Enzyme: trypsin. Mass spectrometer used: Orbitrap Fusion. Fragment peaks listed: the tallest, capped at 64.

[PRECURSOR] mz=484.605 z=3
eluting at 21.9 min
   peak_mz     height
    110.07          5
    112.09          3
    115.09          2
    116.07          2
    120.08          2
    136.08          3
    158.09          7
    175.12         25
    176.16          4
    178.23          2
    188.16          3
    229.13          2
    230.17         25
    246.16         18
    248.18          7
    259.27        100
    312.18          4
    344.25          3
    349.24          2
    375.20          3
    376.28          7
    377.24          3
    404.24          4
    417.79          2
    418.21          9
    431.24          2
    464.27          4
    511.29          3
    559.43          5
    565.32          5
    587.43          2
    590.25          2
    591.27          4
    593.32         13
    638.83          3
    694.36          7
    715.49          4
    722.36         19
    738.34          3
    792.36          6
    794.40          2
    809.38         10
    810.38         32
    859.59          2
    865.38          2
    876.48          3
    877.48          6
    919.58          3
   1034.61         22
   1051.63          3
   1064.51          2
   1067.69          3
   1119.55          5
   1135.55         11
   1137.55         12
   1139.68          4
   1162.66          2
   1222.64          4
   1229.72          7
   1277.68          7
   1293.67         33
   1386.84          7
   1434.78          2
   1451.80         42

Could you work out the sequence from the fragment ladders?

Precursor (3+) at m/z 484.605: neutral mass 1450.793 Da.

y series, read from the C-terminus, beginning at water plus a proton (19.018):
y1 175.12: +156.10 = R
y3 418.21: +243.09 = maybe D + Q, or E + N, or G + W; order not shown
y5 590.25: +172.04 = maybe D + G; order not shown
y7 865.38: +275.13 = maybe F + Q; order not shown
Intact peptide (MH+) less the final y ion: 586.42 = K(+229.16) with the terminal +229.16

From a start of one proton (1.007), the b ions read from the N-terminal end:
b1 587.43: +586.42 = K(+229.16) with the terminal +229.16
b2 715.49: +128.06 = Q
b4 919.58: +204.09 = maybe F + G; order not shown
b5 1034.61: +115.03 = D
b6 1162.66: +128.05 = Q
b7 1277.68: +115.02 = D
The gap from the last b ion to the whole peptide (MH+, less water) is 156.11, which corresponds to R

From b 715.49, y 590.25 and the neutral mass: 147.07 = F
From b 919.58, y 590.25 and the neutral mass: 57.02 = G

The peptide that matches is (+229.16)-K(+229.16)QFGDQDR, with a calculated mass of 1450.793 Da.

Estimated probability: 99%
Ion assignments: 112.09 = R-NH3 immonium, 120.08 = F immonium, 158.09 = y1-NH3, 175.12 = y1, 230.17 = cleaved tag, 349.24 = b2-H2O++, 418.21 = y3, 559.43 = a1, 587.43 = b1, 590.25 = y5, 715.49 = b2, 865.38 = y7, 919.58 = b4, 1034.61 = b5, 1162.66 = b6, 1277.68 = b7, 1451.80 = prec